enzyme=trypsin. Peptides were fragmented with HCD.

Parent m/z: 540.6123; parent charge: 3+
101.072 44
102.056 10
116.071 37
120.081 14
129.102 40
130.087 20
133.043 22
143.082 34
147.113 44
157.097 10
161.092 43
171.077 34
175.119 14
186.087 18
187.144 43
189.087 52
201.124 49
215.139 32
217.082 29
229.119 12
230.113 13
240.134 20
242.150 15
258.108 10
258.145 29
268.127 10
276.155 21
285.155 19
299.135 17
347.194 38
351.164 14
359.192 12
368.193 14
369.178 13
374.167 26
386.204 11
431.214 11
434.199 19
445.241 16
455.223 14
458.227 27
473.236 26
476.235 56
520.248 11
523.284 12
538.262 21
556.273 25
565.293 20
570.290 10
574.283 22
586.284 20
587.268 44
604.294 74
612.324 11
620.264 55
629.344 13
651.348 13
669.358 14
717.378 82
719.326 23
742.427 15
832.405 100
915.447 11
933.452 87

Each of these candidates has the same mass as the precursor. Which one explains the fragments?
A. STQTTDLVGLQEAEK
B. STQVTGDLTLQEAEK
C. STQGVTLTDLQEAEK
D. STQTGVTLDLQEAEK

Option: C; peptide: STQGVTLTDLQEAEK. Matches among the b and y ions: 8 for A, 9 for B, 13 for C and 10 for D.

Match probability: 99%
Fragment ions: 101.072 (imm(Q)), 102.056 (imm(E)), 129.102 (y1-18), 130.087 (y1-17), 147.113 (y1), 157.097 (int GV), 161.092 (a2), 171.077 (b2-18), 186.087 (int QG), 187.144 (int TL-28), 189.087 (b2), 201.124 (int VT), 215.139 (int TL), 217.082 (int TD), 229.119 (int DL), 230.113 (int TQ), 242.150 (int LQ), 258.108 (int QE), 258.145 (y2-18), 276.155 (y2), 285.155 (int QGV), 299.135 (b3-18), 347.194 (y3), 359.192 (y6^2+), 374.167 (b4), 386.204 (int TQGV), 431.214 (int TLTD), 445.241 (a5), 455.223 (b5-18), 458.227 (y4-18), 473.236 (b5), 476.235 (y4), 556.273 (b6-18), 565.293 (y10-18^2+), 574.283 (b6), 586.284 (y5-18), 587.268 (y5-17), 604.294 (y5), 669.358 (b7-18), 717.378 (y6), 832.405 (y7), 915.447 (y8-18), 933.452 (y8)